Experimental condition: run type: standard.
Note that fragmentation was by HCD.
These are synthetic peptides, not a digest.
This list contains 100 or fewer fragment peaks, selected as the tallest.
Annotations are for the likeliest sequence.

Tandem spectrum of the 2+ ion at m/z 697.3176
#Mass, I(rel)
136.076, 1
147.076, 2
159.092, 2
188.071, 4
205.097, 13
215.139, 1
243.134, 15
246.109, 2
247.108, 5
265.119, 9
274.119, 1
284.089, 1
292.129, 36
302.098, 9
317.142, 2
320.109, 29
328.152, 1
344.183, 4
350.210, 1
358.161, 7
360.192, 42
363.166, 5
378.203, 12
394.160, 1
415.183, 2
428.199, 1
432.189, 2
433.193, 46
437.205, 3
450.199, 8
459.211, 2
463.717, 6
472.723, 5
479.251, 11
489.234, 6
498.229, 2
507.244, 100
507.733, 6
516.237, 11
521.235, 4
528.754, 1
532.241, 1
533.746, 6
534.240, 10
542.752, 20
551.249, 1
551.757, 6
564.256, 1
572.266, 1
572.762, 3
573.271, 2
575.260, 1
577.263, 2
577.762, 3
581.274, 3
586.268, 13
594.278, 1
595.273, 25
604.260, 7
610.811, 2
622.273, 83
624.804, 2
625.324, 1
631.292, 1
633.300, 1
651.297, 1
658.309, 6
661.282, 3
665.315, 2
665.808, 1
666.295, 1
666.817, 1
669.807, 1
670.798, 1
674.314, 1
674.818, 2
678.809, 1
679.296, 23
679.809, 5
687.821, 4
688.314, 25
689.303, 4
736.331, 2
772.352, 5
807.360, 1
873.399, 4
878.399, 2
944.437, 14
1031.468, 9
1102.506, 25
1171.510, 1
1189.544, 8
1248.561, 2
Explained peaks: 205.097 y1, 292.129 y2, 363.166 y3, 450.199 y4, 521.235 y5, 736.331 y7, 807.360 y8, 878.399 y9, 317.142 b2, 516.237 b4, 658.309 b6, 772.352 b7, 873.399 b8, 437.205 b8^2, 944.437 b9, 472.723 b9^2, 1031.468 b10, 1102.506 b11, 551.757 b11^2, 1189.544 b12, 595.273 b12^2, 274.119 y2-H2O, 432.189 y4-H2O, 498.229 b4-H2O, 428.199 b8-H2O^2, 463.717 b9-H2O^2, 542.752 b11-H2O^2, 586.268 b12-H2O^2, 688.314 parent-H2O^2, 246.109 internal SAS, 159.092 immonium W
Best candidate: C[+57.0215]RAQAANTASASW 99%
PTMs: carbamidomethylation on C1
Calculated mass: 1392.6204 Da
Bond coverage: 10 of 12
Measured neutral mass: 1392.621 Da
Order taken from the database: C1-R2, A3-Q4